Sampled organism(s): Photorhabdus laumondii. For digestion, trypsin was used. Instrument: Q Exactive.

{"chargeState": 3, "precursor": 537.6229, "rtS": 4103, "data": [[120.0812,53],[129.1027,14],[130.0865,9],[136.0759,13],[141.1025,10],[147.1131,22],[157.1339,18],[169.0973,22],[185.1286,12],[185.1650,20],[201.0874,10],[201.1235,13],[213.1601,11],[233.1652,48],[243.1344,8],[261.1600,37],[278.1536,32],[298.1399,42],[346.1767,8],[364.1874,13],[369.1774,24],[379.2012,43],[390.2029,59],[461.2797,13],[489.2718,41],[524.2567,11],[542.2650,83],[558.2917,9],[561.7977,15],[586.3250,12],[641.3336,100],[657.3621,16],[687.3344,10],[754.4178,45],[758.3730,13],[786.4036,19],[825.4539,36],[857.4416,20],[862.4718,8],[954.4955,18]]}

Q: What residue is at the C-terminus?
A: It is lysine (K).

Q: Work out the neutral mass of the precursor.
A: 1609.847 Da, which is the difference m/z − 1.00728 multiplied by 3.

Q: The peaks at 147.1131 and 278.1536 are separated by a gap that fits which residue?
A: The gap comes to 131.0405. The residue that fits is methionine (M), residue mass 131.0405.

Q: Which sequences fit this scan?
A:
1) FLEVPAEALVYTMK (near certain)

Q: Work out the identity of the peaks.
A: 120.08 [F immonium] | 129.10 [y1-H2O] | 130.09 [y1-NH3] | 136.08 [Y immonium] | 141.10 [PA-CO internal] | 147.11 [y1] | 157.13 [AL-CO internal] | 169.10 [PA internal] | 185.13 [AL internal] | 185.17 [LV-CO internal] | 201.09 [AE internal] | 213.16 [LV internal] | 233.17 [a2] | 243.13 [LE internal] | 261.16 [b2] | 278.15 [y2] | 298.14 [PAE internal] | 346.18 [VYT-H2O internal] | 364.19 [VYT internal] | 369.18 [PAEA internal] | 379.20 [y3] | 390.20 [b3] | 461.28 [a4] | 489.27 [b4] | 524.26 [y4-H2O] | 542.27 [y4] | 561.80 [y10++] | 586.33 [b5] | 641.33 [y5] | 657.36 [b6] | 754.42 [y6] | 786.40 [b7] | 825.45 [y7] | 857.44 [b8] | 954.50 [y8]

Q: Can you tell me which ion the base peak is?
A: That peak, m/z 641.3336, is y5: the last 5 residues (VYTMK), charge 1+.

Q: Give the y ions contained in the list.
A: y1, y2, y3, y4, y5, y6, y7, y8 and y10.

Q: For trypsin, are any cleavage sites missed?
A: Zero.

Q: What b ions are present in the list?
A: b2, b3, b4, b5, b6, b7 and b8.